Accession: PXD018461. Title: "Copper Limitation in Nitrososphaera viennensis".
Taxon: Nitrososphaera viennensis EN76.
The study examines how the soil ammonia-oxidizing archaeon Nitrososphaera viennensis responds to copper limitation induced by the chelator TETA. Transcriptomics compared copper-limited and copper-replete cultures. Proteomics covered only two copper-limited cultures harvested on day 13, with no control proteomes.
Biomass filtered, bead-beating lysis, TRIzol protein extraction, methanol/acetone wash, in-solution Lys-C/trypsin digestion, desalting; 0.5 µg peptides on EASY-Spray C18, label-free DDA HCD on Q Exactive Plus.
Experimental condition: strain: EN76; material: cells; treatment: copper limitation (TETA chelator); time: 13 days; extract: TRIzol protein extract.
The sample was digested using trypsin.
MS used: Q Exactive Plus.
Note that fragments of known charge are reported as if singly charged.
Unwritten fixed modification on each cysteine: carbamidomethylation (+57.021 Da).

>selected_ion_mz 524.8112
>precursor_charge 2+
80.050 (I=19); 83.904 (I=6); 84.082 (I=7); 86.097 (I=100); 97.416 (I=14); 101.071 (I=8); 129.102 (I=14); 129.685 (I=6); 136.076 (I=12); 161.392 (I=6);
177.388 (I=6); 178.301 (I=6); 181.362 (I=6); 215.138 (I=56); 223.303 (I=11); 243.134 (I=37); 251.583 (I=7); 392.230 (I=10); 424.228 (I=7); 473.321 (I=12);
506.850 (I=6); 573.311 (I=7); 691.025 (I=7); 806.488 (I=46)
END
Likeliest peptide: LEYGIGIRK
Estimated confidence: fairly high
Next best: nothing close
Calculated monoisotopic mass: 1047.6077 Da; Matched intensity: 69%; Protein match: Putative hydroxymethylglutaryl-CoA synthase (hcs, A0A060HLX3); Precursor neutral mass: 1047.608 Da; Order not fixed by the main ion series: L1-E2, Y3-I5, G6-K9
Marked peaks: 84.082 -> immonium K-NH3, 86.097 -> immonium L/I, 129.102 -> y1-H2O, 136.076 -> immonium Y, 215.138 -> a2, 243.134 -> b2, 473.321 -> y4, 806.488 -> y7